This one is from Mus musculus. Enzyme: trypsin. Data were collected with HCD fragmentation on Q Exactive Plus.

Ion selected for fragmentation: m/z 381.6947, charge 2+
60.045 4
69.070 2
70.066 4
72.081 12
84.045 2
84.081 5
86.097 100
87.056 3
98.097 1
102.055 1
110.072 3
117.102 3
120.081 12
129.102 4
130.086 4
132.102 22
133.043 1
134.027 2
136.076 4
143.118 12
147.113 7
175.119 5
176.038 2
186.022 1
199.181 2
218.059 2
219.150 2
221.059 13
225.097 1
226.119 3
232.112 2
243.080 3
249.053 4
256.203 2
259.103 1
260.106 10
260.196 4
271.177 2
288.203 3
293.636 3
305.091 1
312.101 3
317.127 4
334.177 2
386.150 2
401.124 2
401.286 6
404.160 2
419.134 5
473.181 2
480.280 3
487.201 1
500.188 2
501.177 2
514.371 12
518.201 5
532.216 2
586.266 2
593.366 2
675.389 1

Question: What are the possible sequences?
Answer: VC(+57.02)GSNLL, fairly high

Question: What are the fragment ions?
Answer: {"S immonium": 60.045, "V immonium": 72.081, "L/I immonium": 86.097, "N immonium": 87.056, "y1": 132.102, "C(cam) immonium": 133.043, "internal C(+57.02)G": 218.059, "a2": 232.112, "internal GSN": 259.103, "b2": 260.106, "internal C(+57.02)GS": 305.091, "b3": 317.127, "b4-H2O": 386.150, "b4": 404.160, "internal C(+57.02)GSN": 419.134, "b5-H2O": 500.188, "b5-NH3": 501.177, "b5": 518.201}